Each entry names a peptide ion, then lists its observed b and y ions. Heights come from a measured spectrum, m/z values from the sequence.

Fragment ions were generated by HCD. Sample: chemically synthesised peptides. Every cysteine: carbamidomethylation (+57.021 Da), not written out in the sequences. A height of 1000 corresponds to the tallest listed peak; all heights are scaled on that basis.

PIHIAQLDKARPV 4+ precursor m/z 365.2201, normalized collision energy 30
118.086[5] "y1";
174.605[109] "b3++";
211.144[20] "b2";
215.139[243] "y2";
221.642[9] "y4++";
231.147[49] "b4++";
266.666[71] "b5++";
285.690[110] "y5++";
330.695[215] "b6++";
343.203[144] "y6++";
348.203[810] "b3";
363.213[5] "b10+++";
370.893[7] "y10+++";
371.240[234] "y3";
387.237[12] "b7++";
399.745[120] "y7++";
415.247[12] "b11+++";
416.579[349] "y11+++";
442.277[1000] "y4";
444.751[24] "b8++";
454.273[74] "y12+++";
461.287[146] "b4";
463.775[88] "y8++";
499.293[406] "y9++";
508.798[14] "b9++";
532.324[165] "b5";
555.835[174] "y10++";
570.372[323] "y5";
624.365[45] "y11++";
660.383[124] "b6";
685.399[287] "y6";
773.467[9] "b7";
798.483[211] "y7";
888.494[6] "b8";
926.542[21] "y8";
997.579[22] "y9"

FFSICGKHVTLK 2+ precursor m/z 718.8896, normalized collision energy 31
147.113[373] "y1";
260.197[304] "y2";
295.144[694] "b2";
361.245[448] "y3";
382.176[653] "b3";
460.313[154] "y4";
471.763[279] "y8++";
489.237[39] "b8++";
495.260[42] "b4";
528.305[211] "y9++";
538.771[55] "b9++";
571.821[940] "y10++";
589.295[167] "b10++";
597.372[389] "y5";
645.355[460] "y11++";
725.467[68] "y6";
840.407[49] "b7";
942.519[1000] "y8";
977.466[35] "b8";
1055.603[279] "y9";
1076.535[173] "b9";
1142.635[847] "y10";
1177.582[123] "b10";
1289.703[44] "y11";
1290.666[113] "b11"

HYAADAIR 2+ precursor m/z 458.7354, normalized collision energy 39
175.119[593] "y1";
288.203[41] "y2";
301.130[504] "b2";
359.240[819] "y3";
372.167[33] "b3";
443.204[17] "b4";
474.267[81] "y4";
545.304[173] "y5";
558.231[55] "b5";
616.341[1000] "y6";
629.268[49] "b6";
779.405[916] "y7"

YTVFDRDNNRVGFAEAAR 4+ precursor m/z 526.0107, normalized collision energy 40
175.119[953] "y1";
246.156[87] "y2";
259.140[12] "y5++";
265.118[197] "b2";
317.193[434] "y3";
446.236[174] "y4";
488.770[40] "y9++";
492.587[520] "y13+++";
517.273[258] "y5";
530.929[111] "y14+++";
545.791[76] "y10++";
579.952[559] "y15+++";
602.813[481] "y11++";
612.975[1000] "y16+++";
646.657[906] "y17+++";
660.326[163] "y12++";
664.341[105] "y6";
721.363[458] "y7";
738.377[26] "y13++";
782.383[50] "b6";
795.890[10] "y14++";
820.431[216] "y8";
869.424[21] "y15++"